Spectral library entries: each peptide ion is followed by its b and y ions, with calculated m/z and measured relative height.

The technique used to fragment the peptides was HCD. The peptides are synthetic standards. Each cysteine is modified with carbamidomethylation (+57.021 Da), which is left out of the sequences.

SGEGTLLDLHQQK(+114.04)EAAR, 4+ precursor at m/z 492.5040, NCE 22
145.061;310 = b2,175.119;20 = y1,246.156;30 = y2,274.103;180 = b3,317.193;90 = y3,
331.125;30 = b4,344.690;50 = y5^2,398.883;140 = y9^3,408.720;20 = y6^2,432.173;80 = b5,
437.225;90 = y10^3,446.236;140 = y4,474.920;250 = y11^3,507.927;30 = b13^3,512.615;240 = y12^3,
541.279;170 = y8^2,545.257;100 = b6,546.297;110 = y13^3,565.304;570 = y14^3,597.821;230 = y9^2,
608.318;230 = y15^3,627.326;220 = y16^3,640.318;40 = b12^2,655.334;1000 = y10^2,688.374;50 = y5,
711.876;760 = y11^2,768.418;260 = y12^2,773.368;30 = b8,818.942;40 = y13^2,847.453;120 = y14^2

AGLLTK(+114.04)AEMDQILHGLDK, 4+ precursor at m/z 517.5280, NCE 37
129.066;200 = b2,147.113;310 = y1,242.150;580 = b3,262.140;340 = y2,285.156;150 = y5^2,
341.698;100 = y6^2,355.234;80 = b4,375.224;100 = y3,398.240;50 = y7^2,432.245;840 = y4,
456.282;30 = b5,462.269;60 = y8^2,519.783;170 = y9^2,537.943;20 = y13^3,569.304;1000 = y5,
571.626;60 = y14^3,585.303;220 = y10^2,649.824;100 = y11^2,682.388;830 = y6,685.343;250 = y12^2,
698.420;50 = b6,749.900;30 = b13^2,769.457;20 = b7,795.472;340 = y7,806.412;70 = y13^2,
856.935;50 = y14^2,898.499;20 = b8,923.531;110 = y8,1038.558;230 = y9,1144.567;30 = b10,
1169.598;120 = y10,1298.641;70 = y11,1369.678;100 = y12

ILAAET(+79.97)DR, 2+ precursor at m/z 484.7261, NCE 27
175.119;100 = y1,227.175;440 = b2,290.146;80 = y2,298.213;70 = b3,371.642;40 = y6^2,
428.184;90 = y7^2,471.160;20 = y3,600.203;60 = y4,671.240;220 = y5,742.277;1000 = y6,
855.361;230 = y7

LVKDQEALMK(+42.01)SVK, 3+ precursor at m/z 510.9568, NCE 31
147.113;200 = y1,213.160;120 = b2,246.181;40 = y2,317.683;100 = y5^2,333.213;200 = y3,
357.195;100 = b6^2,374.225;80 = y6^2,392.714;60 = b7^2,456.282;30 = b4,503.319;430 = y4,
584.340;90 = b5,634.359;1000 = y5,643.345;10 = b11^2,659.855;670 = y11^2,709.390;550 = y12^2,
713.383;180 = b6,747.443;700 = y6,784.420;250 = b7,818.480;320 = y7,897.504;70 = b8,
947.523;70 = y8,1075.582;40 = y9,1190.609;130 = y10

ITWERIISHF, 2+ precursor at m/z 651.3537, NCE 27
166.086;571 = y1,215.139;143 = b2,303.145;428 = y2,390.177;571 = y3,544.288;428 = y8^2,
568.814;1000 = b9^2,594.812;571 = y9^2,799.446;143 = b6,912.530;714 = b7,999.562;1000 = b8,
1087.568;428 = y8

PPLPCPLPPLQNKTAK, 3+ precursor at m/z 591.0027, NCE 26
147.113;30 = y1,308.197;50 = b3,450.269;40 = y8^2,498.795;1000 = y9^2,561.336;40 = y5,
565.280;610 = b5,662.333;20 = b6,689.394;90 = y6,732.406;90 = y13^2,775.417;720 = b7,
777.429;50 = b14^2,802.478;60 = y7,812.948;20 = b15^2,837.474;60 = y15^2,899.531;390 = y8,
996.584;710 = y9